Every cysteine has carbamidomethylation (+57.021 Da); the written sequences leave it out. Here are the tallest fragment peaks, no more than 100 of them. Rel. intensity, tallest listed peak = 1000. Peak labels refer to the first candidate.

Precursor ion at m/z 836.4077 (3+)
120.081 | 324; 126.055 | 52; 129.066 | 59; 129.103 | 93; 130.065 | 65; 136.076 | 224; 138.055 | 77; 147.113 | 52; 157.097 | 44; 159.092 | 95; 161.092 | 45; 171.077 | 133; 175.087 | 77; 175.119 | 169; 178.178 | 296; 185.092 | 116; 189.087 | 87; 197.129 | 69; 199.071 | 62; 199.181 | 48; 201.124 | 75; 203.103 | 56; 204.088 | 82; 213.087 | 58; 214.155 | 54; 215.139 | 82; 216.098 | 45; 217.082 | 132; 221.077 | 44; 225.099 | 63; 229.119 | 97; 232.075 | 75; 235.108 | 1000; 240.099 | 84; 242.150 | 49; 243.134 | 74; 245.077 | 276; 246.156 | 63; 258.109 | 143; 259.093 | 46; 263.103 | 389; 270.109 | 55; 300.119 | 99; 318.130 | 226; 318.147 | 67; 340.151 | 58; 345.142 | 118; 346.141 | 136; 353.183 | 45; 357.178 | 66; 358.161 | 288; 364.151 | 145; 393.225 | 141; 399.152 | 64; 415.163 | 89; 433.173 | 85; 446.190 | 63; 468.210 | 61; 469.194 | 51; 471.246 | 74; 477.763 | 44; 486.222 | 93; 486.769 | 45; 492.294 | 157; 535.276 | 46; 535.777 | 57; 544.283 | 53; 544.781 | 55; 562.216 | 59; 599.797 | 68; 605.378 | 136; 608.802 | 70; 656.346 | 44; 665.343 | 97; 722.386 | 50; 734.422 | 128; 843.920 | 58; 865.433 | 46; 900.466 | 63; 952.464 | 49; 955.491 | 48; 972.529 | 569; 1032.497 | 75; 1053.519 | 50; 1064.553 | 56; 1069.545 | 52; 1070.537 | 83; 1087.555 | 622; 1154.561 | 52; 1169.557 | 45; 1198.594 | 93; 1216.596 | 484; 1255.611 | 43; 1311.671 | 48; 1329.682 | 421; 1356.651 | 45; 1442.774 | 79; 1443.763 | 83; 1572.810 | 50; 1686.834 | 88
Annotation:
120.081 Imm-F
161.092 internal TS-CO
171.077 internal TS-H2O
175.119 y1
189.087 internal TS
199.071 internal SE-H2O
201.124 internal ID-CO
214.155 internal QI-CO
215.139 internal EI-CO
217.082 internal SE
229.119 internal ID
235.108 a2
240.099 internal EQ-H2O
242.150 internal QI
243.134 internal EI
245.077 internal DE
246.156 y2
258.109 internal EQ
263.103 b2
300.119 internal TSE-H2O
318.130 internal TSE
340.151 internal IDE-H2O
345.142 internal SEQ
346.141 b3-H2O
357.178 internal QID
358.161 internal IDE
364.151 b3
393.225 y3
433.173 b4-H2O
446.190 internal TSEQ
471.246 internal IDEI
477.763 y8-H2O++
486.222 internal EQID
486.769 y8++
492.294 y4
535.276 y9-H2O++
535.777 y9-H2O++ isotope
544.283 y9++
544.781 y9++ isotope
562.216 b5-H2O
599.797 y10-H2O++
605.378 y5
608.802 y10++
665.343 y11++
734.422 y6
843.920 y14++
900.466 y15++
972.529 y8
1069.545 y9-H2O
1070.537 y9-NH3
1087.555 y9
1198.594 y10-H2O
1216.596 y10
1311.671 y11-H2O
1329.682 y11
1442.774 y12
1686.834 y14
Candidates:
1) DFTSEQIDEILQ[Deamidated]N[Deamidated]HTEIVFAR | secure, 99%
Monoisotopic mass: 2506.1864 Da; Mass error: +5.9 ppm; Explained intensity: 74%; Residues the ladder does not order: D1-F2, S4-Q6, D8-E9, H14-T15

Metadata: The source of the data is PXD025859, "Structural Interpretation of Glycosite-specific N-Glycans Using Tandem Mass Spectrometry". Sample conditions: organism: Mus musculus; material: brain; treatment: sialidase. Proteolysis was carried out with trypsin. Spectra from Orbitrap Fusion Lumos, fragmentation method HCD.